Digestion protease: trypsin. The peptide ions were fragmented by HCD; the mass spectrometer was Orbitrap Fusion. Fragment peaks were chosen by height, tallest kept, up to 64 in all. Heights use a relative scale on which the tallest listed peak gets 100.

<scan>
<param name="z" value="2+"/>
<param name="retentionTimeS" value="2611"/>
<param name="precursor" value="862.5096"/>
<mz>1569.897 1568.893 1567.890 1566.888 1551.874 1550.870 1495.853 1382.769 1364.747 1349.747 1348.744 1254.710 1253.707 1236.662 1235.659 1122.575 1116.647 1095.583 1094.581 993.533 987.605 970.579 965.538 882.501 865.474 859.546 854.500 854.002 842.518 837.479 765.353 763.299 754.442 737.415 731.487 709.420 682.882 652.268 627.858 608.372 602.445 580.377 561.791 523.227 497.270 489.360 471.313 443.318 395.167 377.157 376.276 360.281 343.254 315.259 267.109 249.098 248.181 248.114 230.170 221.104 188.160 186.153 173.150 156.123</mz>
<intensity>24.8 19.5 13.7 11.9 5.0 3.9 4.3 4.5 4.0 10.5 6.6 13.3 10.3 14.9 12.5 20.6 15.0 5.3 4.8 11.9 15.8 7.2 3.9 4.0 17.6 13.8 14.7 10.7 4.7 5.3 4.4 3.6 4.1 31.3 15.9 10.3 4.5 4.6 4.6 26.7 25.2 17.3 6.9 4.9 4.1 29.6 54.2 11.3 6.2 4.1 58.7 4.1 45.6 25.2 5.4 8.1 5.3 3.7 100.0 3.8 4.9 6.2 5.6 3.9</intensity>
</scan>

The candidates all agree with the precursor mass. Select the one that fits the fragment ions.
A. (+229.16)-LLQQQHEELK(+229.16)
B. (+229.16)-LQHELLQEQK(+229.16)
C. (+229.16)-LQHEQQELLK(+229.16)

The answer is C. In terms of matched b and y ions, the counts are 5 for A, 9 for B and 19 for C.

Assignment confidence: secure
Peak labels: cleaved tag 230.170, int HE-H2O 249.098, int HE 267.109, a1 315.259, b1 343.254, y1 376.276, int QHE-H2O 377.157, int QHE 395.167, a2 443.318, b2 471.313, y2 489.360, b6++ 497.270, int QHEQ 523.227, b7++ 561.791, a3 580.377, y3 602.445, b3 608.372, a4 709.420, y4 731.487, b4 737.415, a5 837.479, y5-NH3 842.518, parent-NH3++ 854.002, parent-NH3++ M+1 854.500, y5 859.546, b5 865.474, a6 965.538, y6-NH3 970.579, y6 987.605, b6 993.533, a7 1094.581, a7 M+1 1095.583, y7 1116.647, b7 1122.575, b8 1235.659, b8 M+1 1236.662, y8 1253.707, y8 M+1 1254.710, b9 1348.744, b9 M+1 1349.747, y9-NH3 1364.747